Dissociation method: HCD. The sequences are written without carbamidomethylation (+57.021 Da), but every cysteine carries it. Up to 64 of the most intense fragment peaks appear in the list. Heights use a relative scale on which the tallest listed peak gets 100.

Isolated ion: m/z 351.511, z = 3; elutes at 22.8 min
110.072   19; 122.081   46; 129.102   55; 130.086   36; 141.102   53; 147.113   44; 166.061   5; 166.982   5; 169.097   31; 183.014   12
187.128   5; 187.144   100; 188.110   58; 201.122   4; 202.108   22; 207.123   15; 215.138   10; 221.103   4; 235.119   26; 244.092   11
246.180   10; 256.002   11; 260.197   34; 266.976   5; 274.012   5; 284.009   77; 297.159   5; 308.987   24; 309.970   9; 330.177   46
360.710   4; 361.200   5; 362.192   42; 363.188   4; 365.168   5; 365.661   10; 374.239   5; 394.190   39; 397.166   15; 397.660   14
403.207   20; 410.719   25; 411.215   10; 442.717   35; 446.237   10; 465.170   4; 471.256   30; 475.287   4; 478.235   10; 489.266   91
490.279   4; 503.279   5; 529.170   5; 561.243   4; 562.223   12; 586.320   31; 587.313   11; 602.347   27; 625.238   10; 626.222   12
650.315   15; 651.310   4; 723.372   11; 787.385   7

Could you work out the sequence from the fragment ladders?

The neutral mass is 1051.511 Da for the 3+ precursor at m/z 351.511.

Reading from the C-terminal end, the y series starts at water plus a proton (19.018):
y1 147.113: +128.095 = K
y2 260.197: +113.084 = L/I
y3 374.239: +114.042 = N
y4 503.279: +129.040 = E
y5 650.315: +147.036 = M(+15.99)
y6 787.385: +137.070 = H
From the final y ion to the full peptide (MH+): 265.13 = a gap that may be H + Q (this step gives no order)

From the N-terminus, the b series, with one proton (1.007) as its origin:
b2 169.097: +168.090 = a gap that may be A + P (this step gives no order)
b4 403.207: +234.110 = a gap that may be A + Y, or F + S, or H + P (this step gives no order)

Joining the ladders at b 169.097 and y 787.385: 97.04 = P

From these steps alone: <168.090>PHM[+15.9949]ENLK. Each L may be isoleucine.

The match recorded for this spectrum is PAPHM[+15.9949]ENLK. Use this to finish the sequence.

168.090: PA, 168.090 by calculation
Its calculated mass is 1051.512 Da, and the precursor gives 1051.511.

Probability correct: 0.99
Fragment matches:
129.102 → y1-H2O
141.102 → a2
330.177 → precursor-CH4SO^3+
147.113 → y1
362.192 → y6-CH4SO^2+
394.190 → y6^2+
130.086 → y1-NH3
442.717 → y7^2+
260.197 → y2
586.320 → y5-CH4SO
169.097 → b2
410.719 → y7-CH4SO^2+
202.108 → b4^2+
403.207 → b4
110.072 → immonium H
650.315 → y5
397.166 → b7^2+
723.372 → y6-CH4SO
625.238 → internal PHM[+15.9949]EN
446.237 → y8-CH4SO^2+
478.235 → y8^2+
787.385 → y6
374.239 → y3
503.279 → y4